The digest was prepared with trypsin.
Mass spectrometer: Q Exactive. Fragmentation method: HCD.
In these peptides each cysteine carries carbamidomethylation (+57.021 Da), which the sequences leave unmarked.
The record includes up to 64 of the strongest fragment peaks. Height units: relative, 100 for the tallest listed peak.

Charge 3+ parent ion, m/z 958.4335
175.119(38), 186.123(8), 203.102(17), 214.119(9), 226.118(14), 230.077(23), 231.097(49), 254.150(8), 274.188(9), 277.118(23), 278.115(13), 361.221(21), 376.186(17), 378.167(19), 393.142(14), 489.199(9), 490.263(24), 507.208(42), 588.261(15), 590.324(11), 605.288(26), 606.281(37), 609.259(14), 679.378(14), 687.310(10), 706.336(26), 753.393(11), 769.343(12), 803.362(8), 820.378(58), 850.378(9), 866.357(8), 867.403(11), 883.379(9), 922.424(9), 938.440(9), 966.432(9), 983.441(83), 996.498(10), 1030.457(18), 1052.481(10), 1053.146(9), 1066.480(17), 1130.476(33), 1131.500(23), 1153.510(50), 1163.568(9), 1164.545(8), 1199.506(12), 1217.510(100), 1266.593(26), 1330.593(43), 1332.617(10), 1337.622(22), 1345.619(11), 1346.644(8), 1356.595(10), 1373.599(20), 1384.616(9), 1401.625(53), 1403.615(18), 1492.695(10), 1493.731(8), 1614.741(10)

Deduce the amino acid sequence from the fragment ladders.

For precursor m/z 958.4335 and charge 3+: neutral mass 2872.279 Da.

From a start of water plus a proton (19.018), the y ions read from the C-terminal end:
y1 175.119: +156.101 = R
y2 274.188: +99.069 = V
y3 361.221: +87.033 = S
y4 490.263: +129.042 = E
y5 605.288: +115.025 = D
y6 706.336: +101.048 = T
y7 820.378: +114.042 = N
y8 983.441: +163.063 = Y
y9 1130.476: +147.035 = M(+15.99)
y10 1217.510: +87.034 = S
y11 1330.593: +113.083 = L/I
y12 1401.625: +71.032 = A
y(n) 1614.741: +213.116 = possibly G + R, or N + V
The gap from the last y ion to the whole peptide (MH+) is 1258.54, which corresponds to an unresolved gap

Beginning at a proton (1.007), read the b ions from the N-terminus:
b2 231.097: +230.090 = possibly E + T, or M + V
b3 378.167: +147.070 = F
b4 507.208: +129.041 = E
b5 606.281: +99.073 = V
b6 769.343: +163.062 = Y
b7 883.379: +114.036 = N
b8 1030.457: +147.078 = F
b9 1131.500: +101.043 = T
b(n) 1373.599: +242.099 = possibly N + Q

Between the cleavages of b 1131.500 and y 1614.741, by the precursor mass: 128.05 = possibly Q, or A + G
Between the cleavages of b 1373.599 and y 1614.741, by the precursor mass: 114.05 = perhaps N, or G + G
Between the cleavages of b 1373.599 and y 1401.625, by the precursor mass: 99.07 = V

What the steps support is <gap 230.090>FEVYNFT<gap 128.05><gap 114.05>VALSM[Oxidation]YNTDESVR; they leave the rest open. Any L could be I.

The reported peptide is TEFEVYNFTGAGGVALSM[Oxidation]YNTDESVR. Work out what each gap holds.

TE weighs 230.090, for the gap of 230.090.
GA weighs 128.059, for the gap of 128.05.
GG weighs 114.043, for the gap of 114.05.
Calculated mass 2872.286 Da; observed 2872.279 Da.

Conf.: 0.99
Peaks accounted for: y1+ 175.119 | y2+ 274.188 | y3+ 361.221 | y4+ 490.263 | y5+ 605.288 | y6+ 706.336 | y7+ 820.378 | y8+ 983.441 | y9+ 1130.476 | y10+ 1217.510 | y10++ 609.259 | y11+ 1330.593 | y12+ 1401.625 | y15+ 1614.741 | y18++ 922.424 | b2+ 231.097 | b3+ 378.167 | b4+ 507.208 | b5+ 606.281 | b6+ 769.343 | b7+ 883.379 | b8+ 1030.457 | b9+ 1131.500 | b13+ 1373.599 | y9-CH4SO+ 1066.480 | y10-CH4SO+ 1153.510 | y10-H2O+ 1199.506 | y11-CH4SO+ 1266.593 | y12-NH3+ 1384.616 | y14-CH4SO+ 1493.731 | b4-H2O+ 489.199 | b5-H2O+ 588.261 | b7-NH3+ 866.357 | a2+ 203.102 | int. GGV 214.119 | int. EF 277.118 | int. YN 278.115 | int. FEV 376.186